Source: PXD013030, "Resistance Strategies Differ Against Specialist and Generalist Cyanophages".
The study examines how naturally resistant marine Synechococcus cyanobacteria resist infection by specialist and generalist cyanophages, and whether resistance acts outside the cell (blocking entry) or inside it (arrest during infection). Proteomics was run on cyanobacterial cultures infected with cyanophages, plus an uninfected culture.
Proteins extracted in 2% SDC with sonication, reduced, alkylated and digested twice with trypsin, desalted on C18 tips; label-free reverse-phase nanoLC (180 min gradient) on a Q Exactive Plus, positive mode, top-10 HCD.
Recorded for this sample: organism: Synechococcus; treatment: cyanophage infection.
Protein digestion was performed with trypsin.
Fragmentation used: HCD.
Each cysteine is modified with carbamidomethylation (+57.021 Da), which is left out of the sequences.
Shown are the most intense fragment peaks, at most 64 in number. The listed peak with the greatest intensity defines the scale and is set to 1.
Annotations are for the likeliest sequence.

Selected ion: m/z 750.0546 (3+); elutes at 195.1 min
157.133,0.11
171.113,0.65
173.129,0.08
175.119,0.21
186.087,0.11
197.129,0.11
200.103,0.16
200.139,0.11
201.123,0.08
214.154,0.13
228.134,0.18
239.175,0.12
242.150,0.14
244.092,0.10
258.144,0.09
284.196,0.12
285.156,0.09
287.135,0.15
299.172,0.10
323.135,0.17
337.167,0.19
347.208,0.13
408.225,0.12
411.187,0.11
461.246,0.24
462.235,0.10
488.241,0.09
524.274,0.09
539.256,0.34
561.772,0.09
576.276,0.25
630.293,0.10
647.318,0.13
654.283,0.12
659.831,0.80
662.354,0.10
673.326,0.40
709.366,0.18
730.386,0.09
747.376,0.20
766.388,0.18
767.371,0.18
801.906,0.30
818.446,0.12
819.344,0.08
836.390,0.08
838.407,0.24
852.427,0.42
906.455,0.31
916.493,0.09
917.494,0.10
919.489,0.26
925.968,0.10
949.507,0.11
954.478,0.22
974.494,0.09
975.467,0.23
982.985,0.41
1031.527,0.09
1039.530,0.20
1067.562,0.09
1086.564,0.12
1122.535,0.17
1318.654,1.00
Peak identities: 175.119 -> y1 +R; 539.256 -> y5; 654.283 -> y6 +D; 767.371 -> y7 +I; 838.407 -> y8 +A; 975.467 -> y9 +H; 488.241 -> y9^2; 1122.535 -> y10 +F; 561.772 -> y10^2; 1318.654 -> y12 +PV; 659.831 -> y12^2; 709.366 -> y13^2 +V; 766.388 -> y14^2 +N; 801.906 -> y15^2 +A; 852.427 -> y16^2 +T; 925.968 -> y17^2 +F; 954.478 -> y18^2 +G; 982.985 -> y19^2 +G; 1039.530 -> y20^2 +L; 171.113 -> b2 +AV; 284.196 -> b3 +L; 186.087 -> int AN; 197.129 -> int VP; 228.134 -> int LGG; 285.156 -> int ANV; 287.135 -> int TAN
Top candidate: AVLGGFTANVPVFHAIDGSGYR (0.99)
Mods: none | Formula: C103H154N28O29 | Intensity explained: 57% | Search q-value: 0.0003 | Neutral mass: 2247.142 Da